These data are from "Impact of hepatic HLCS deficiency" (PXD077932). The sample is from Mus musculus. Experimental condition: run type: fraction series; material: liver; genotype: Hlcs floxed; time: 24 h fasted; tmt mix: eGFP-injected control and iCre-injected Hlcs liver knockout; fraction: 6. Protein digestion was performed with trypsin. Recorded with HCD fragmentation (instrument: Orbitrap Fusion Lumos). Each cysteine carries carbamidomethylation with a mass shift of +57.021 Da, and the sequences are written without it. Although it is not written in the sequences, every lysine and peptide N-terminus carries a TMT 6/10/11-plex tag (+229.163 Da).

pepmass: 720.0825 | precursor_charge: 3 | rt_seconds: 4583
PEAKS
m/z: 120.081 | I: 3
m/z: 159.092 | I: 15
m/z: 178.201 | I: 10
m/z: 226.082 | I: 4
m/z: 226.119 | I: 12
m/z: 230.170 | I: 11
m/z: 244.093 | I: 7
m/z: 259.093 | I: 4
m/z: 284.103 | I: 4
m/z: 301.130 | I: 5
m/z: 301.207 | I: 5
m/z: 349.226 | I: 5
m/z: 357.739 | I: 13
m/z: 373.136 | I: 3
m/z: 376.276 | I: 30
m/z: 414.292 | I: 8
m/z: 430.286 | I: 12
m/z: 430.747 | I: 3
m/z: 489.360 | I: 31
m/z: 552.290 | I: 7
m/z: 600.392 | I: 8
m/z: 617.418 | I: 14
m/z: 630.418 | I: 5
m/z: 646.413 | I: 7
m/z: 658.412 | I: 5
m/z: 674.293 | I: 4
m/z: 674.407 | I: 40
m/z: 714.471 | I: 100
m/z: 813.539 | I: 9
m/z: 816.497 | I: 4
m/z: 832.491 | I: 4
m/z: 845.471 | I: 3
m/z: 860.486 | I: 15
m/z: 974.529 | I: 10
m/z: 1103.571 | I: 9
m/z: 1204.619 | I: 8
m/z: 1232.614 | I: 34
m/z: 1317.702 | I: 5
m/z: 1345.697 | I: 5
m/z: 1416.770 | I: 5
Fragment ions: 120.081 [F immonium], 159.092 [W immonium], 226.082 [internal NE-H2O], 226.119 [internal PQ], 230.170 [tag ion], 244.093 [internal NE], 259.093 [internal EE], 301.130 [internal WN], 301.207 [b1], 349.226 [y4-NH3^2+], 357.739 [y4^2+], 373.136 [internal NEE], 376.276 [y1], 414.292 [b2], 489.360 [y2], 600.392 [y3-NH3], 617.418 [y3], 646.413 [a4], 674.407 [b4], 714.471 [y4], 813.539 [y5], 832.491 [a5], 860.486 [b5], 974.529 [b6], 1103.571 [b7], 1204.619 [a8], 1232.614 [b8], 1317.702 [a9], 1345.697 [b9]
Rank 1: ALP(ox)FWNEEIVPQIK
P(correct): 0.40
Other contenders: ALPFW(ox)NEEIVPQIK (0.30)
The site of the modification is ambiguous.
Neutral mass: 2157.226 Da